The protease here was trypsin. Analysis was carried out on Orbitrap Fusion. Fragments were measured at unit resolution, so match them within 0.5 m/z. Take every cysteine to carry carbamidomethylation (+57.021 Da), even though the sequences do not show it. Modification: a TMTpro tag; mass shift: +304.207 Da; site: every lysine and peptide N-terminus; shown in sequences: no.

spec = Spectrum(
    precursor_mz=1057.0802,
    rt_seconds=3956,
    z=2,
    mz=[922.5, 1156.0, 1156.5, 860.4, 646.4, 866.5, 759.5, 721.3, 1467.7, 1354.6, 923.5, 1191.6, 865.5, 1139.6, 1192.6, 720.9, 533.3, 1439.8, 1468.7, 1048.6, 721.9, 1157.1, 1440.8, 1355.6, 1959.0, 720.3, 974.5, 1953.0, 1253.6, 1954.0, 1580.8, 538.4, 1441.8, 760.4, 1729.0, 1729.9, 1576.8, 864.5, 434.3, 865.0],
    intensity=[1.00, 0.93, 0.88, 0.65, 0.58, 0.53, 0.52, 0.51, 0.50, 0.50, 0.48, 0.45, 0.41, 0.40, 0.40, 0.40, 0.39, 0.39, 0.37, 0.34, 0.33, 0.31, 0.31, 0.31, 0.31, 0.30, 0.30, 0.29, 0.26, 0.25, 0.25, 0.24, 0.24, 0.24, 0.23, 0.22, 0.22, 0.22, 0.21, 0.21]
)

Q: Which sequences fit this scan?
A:
- EVILTNGCPTGESK, very high

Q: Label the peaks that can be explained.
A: 538.4 = y2; 922.5 = y6; 1139.6 = y8; 1253.6 = y9; 1354.6 = y10; 1467.7 = y11; 1580.8 = y12; 434.3 = b1; 533.3 = b2; 646.4 = b3; 759.5 = b4; 974.5 = b6; 1191.6 = b8; 760.4 = b4 isotope; 923.5 = y6 isotope; 1192.6 = b8 isotope; 1355.6 = y10 isotope; 1468.7 = y11 isotope

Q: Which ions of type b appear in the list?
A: b1, b2, b3, b4, b6 and b8.

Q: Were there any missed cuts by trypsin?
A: There are none.